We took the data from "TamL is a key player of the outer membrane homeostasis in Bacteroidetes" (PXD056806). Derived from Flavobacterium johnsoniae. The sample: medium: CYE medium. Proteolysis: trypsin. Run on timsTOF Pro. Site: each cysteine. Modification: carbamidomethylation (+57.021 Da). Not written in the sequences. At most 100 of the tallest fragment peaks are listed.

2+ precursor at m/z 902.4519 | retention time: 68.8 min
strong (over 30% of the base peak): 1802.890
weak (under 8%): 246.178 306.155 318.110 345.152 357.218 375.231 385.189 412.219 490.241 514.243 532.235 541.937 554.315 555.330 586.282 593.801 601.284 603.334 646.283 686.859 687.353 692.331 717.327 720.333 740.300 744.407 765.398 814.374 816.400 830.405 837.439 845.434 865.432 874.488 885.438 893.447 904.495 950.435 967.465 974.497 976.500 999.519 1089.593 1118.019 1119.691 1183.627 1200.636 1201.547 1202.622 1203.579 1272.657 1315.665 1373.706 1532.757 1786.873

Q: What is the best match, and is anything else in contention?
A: MGELTANLHAYIDQ(+0.98)VK
Assignment confidence: 0.98
Could also be: n/a

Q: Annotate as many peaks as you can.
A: 246.178: y2, 318.110: b3, 375.231: y3, 490.241: y4, 532.235: b5, 601.284: b11 2+, 603.334: y5, 687.353: y12 2+, 717.327: b7, 830.405: b8, 837.439: y7, 893.447: precursor-H2O 2+, 950.435: b9-NH3, 967.465: b9, 974.497: y8, 1183.627: y10-H2O, 1201.547: b11, 1272.657: y11, 1373.706: y12

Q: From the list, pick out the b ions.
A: b3, b5, b7, b8, b9 and b11.

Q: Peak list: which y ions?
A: y2, y3, y4, y5, y7, y8, y11 and y12.

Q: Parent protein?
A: DUF3570 domain-containing protein (SAMN05444388_12510, A0A1M5W928), residues 163 to 178.

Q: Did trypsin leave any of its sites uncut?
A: The peptide contains none.